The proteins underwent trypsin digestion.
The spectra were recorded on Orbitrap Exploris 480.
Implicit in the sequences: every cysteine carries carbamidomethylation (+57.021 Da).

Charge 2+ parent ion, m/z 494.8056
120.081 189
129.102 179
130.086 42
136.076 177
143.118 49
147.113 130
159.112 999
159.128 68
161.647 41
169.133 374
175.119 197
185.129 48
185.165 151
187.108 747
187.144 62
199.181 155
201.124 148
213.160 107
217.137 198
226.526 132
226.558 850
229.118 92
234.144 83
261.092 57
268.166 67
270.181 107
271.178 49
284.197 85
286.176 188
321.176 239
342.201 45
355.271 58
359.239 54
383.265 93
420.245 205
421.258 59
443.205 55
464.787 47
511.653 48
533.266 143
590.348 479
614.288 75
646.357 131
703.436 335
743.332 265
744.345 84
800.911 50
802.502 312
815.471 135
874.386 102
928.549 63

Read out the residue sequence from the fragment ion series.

The neutral mass calculated from the precursor m/z 494.8056 and charge 2+ is 987.597 Da.

y series read C-terminus first; origin at water plus a proton (19.018):
y1 147.113: +128.095 = K
y2 234.144: +87.031 = S
y3 321.176: +87.032 = S
y4 420.245: +99.069 = V
y6 590.348: +170.103 = possibly A + V, or G + L/I
y7 703.436: +113.088 = L/I
y8 802.502: +99.066 = V
Remainder from the last y ion to MH+: 186.10 = possibly S + V

b series | from N-terminus | start H+ (1.007):
b2 187.108: +186.101 = possibly S + V
b3 286.176: +99.068 = V

That gives [186.101 Da]VL[170.103 Da]VSSK; these steps do not settle the rest. Leu and Ile weigh the same, so both are written L.

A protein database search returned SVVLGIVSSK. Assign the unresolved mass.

SV accounts for the 186.101 gap (calc. 186.100).
GI accounts for the 170.103 gap (calc. 170.106).
Peptide mass: 987.596 Da (calculated).

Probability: 0.99
Peak annotations:
ion	m/z
y1+	147.113
y2+	234.144
y3+	321.176
y4+	420.245
y6+	590.348
y7+	703.436
y8+	802.502
b2+	187.108
b3+	286.176
y1-H2O+	129.102
y1-NH3+	130.086
b3-H2O+	268.166
a2+	159.112
int(VL-CO)	185.165
int(VL)	213.160
int(VLG)	270.181
int(LGI)	284.197
int(VLGI)	383.265